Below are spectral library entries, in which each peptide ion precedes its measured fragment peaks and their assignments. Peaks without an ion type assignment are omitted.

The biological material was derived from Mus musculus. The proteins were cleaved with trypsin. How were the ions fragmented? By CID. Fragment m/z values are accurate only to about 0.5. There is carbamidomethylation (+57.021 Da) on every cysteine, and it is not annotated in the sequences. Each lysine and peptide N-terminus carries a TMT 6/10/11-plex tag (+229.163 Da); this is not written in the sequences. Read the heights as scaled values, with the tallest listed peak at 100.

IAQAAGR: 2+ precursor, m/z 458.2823
-----
742.2,10 b6+i
741.3,47 b6
685.3,6 b5+i
684.3,68 b5
613.3,53 b4
573.3,100 y6
543.2,5 b3+i
542.2,34 b3
502.2,13 y5
449.5,66 p-H2O^2
414.3,22 b2
374.2,10 y4
343.2,46 b1
315.2,26 a1
303.2,5 y3
215.1,15 y2-NH3
175.1,17 y1
158.0,19 y1-NH3
-----
Est. probability: 0.99

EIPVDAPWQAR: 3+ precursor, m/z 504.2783
-----
843.1,11 y7
784.2,11 b5+i
783.2,18 b5
668.4,15 b4 or b10^2
658.3,28 y5+i
657.2,57 y5
633.3,4 b9^2
561.1,4 y4+i
560.1,9 y4
498.4,48 p-H2O^3
476.2,12 b7^2
473.2,5 b2+i
472.1,12 b2
454.2,8 b2-H2O
427.8,100 b6^2
422.1,14 y7^2
392.3,30 b5^2
374.1,4 y3
364.8,24 y6^2
334.7,15 b4^2
329.3,85 y5^2
285.2,23 b3^2
-----
Est. probability: 0.99

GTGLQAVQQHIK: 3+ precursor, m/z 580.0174
-----
1112.2,14 b9
985.4,11 b8+i
984.3,17 b8
857.2,16 b7+i
856.1,32 b7
758.1,16 b6+i
757.2,39 b6
754.2,17 y4
686.2,19 b5
682.0,100 b11^2
627.2,20 y3+i
626.0,91 y3
625.2,64 b10^2
558.2,17 b4
489.2,60 y2
428.8,15 b7^2
379.2,22 b6^2
376.1,88 y1
313.8,27 y3^2
-----
Est. probability: 0.99

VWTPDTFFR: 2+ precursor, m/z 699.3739
-----
1076.4,43 b7
1069.4,55 y8
828.4,100 b5
690.4,66 p-H2O^2
685.1,12 y5
616.3,18 b3
571.3,11 y4+i
570.2,97 y4
329.2,19 b1
322.2,13 y2
-----
Est. probability: 0.99